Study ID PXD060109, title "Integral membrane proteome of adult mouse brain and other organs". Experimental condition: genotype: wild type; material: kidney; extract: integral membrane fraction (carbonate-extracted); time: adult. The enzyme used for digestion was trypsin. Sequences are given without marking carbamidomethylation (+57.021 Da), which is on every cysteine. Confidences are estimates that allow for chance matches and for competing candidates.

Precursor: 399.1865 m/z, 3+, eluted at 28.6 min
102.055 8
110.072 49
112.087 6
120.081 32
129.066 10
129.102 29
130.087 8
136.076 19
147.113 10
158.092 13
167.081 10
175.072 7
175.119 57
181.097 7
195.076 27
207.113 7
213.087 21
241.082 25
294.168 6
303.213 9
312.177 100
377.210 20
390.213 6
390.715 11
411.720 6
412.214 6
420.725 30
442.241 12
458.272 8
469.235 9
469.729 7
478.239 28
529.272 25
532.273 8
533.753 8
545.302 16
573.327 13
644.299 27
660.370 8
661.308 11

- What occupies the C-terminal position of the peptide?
  Arginine (R).

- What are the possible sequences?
  [-17.0265]-QEDSGLRDHR, 0.99

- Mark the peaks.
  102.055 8 imm E
110.072 49 imm H
112.087 6 imm R-17
120.081 32 ?
129.066 10 ?
129.102 29 ?
130.087 8 ?
136.076 19 ?
147.113 10 ?
158.092 13 y1-17
167.081 10 ?
175.072 7 ?
175.119 57 y1
181.097 7 ?
195.076 27 ?
207.113 7 ?
213.087 21 a2
241.082 25 b2
294.168 6 y2-18
303.213 9 ?
312.177 100 y2
377.210 20 y6(2+)
390.213 6 ?
390.715 11 ?
411.720 6 y7-18(2+)
412.214 6 y7-17(2+)
420.725 30 y7(2+)
442.241 12 int. GLRD
458.272 8 ?
469.235 9 y8-18(2+)
469.729 7 y8-17(2+)
478.239 28 y8(2+)
529.272 25 ?
532.273 8 ?
533.753 8 y9-18(2+)
545.302 16 ?
573.327 13 ?
644.299 27 ?
660.370 8 ?
661.308 11 ?